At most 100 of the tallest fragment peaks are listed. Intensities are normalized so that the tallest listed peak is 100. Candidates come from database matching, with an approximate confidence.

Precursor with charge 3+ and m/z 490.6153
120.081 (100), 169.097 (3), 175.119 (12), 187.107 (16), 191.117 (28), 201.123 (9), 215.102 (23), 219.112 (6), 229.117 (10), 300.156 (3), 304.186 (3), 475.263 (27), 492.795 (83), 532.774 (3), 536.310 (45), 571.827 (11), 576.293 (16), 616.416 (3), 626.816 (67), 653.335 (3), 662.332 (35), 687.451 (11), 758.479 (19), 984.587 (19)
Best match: VDLASPEAASILKR
ID confidence: near certain
Mods: none
Elemental formula: C64H112N18O21
Share of listed intensity explained: 48%
Bond coverage: 8 of 13
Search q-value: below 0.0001
Protein: Carbamoyl phosphate synthase large chain (carB, Q88DU6)
Taxon: Pseudomonas putida
Observed mass: 1468.824 Da
Order not shown by the fragments: V1-D2, P6-E7, S10-K13
Fragment matches: [(492.795, "y9(2+)"), (536.310, "y10(2+)"), (215.102, "b2"), (984.587, "y9"), (758.479, "y7"), (187.107, "a2"), (175.119, "y1"), (571.827, "y11(2+)"), (687.451, "y6"), (229.117, "internal-DL"), (201.123, "internal-SI"), (616.416, "y5"), (300.156, "internal-DLA")]

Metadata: The sample is from Pseudomonas putida KT2440. Recorded for this sample: strain: PaW85 (KT2440 isogenic); material: whole cells; genotype: wild type; medium: M9 glucose + casamino acids; time: mid-log phase. Cleaved with trypsin. MS/MS acquired on LTQ Orbitrap XL.